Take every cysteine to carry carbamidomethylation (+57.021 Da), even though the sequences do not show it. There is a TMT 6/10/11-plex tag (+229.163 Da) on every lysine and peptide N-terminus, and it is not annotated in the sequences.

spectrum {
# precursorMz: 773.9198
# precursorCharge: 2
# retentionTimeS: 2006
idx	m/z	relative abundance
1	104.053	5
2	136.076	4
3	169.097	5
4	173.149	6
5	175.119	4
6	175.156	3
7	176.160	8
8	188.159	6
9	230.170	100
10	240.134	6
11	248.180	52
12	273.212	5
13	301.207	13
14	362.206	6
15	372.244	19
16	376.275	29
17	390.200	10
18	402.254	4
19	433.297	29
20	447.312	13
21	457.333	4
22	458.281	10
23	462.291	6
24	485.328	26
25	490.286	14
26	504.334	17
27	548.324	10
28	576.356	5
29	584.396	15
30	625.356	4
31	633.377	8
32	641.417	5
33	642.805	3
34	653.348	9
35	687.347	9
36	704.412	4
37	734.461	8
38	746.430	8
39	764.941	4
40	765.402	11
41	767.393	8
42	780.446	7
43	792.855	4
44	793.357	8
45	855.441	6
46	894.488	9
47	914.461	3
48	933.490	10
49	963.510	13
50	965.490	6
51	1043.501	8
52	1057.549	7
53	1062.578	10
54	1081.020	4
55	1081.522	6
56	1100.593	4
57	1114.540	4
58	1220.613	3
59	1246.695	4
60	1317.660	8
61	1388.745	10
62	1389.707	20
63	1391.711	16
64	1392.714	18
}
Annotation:
136.08	imm(Y)
230.17	whole tag
376.28	y1
433.30	y2
462.29	a2
490.29	b2
504.33	y3
625.36	a3
633.38	y4
653.35	b3
765.40	prec-NH3++
767.39	b4
780.45	y5
894.49	y6
914.46	b5
1043.50	b6
1057.55	y7
1114.54	b7
1220.61	y8
Interpretation: PYYNFEAGK, 99%
Modified residues: only the fixed ones | Molecular formula: C68[13C]8H109N13[15N]2O19 | Share of listed intensity explained: 40% | Backbone bonds with an ion: 8 of 8 | Protein match: Adenylyl-sulfate reductase subunit alpha (DQK91_00230, A0A6P1ZPA3) | Location: 514-522 | Precursor neutral mass: 1545.825 Da | Residues the ladder does not order: none

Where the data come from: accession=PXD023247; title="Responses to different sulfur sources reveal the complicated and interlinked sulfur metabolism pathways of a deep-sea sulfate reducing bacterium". The origin of the sample is Oceanidesulfovibrio marinus. Sample conditions: run type: fraction series; strain: CS1; material: cells. The digestion used trypsin. The peptide ions were fragmented by HCD; the mass spectrometer was Q Exactive Plus.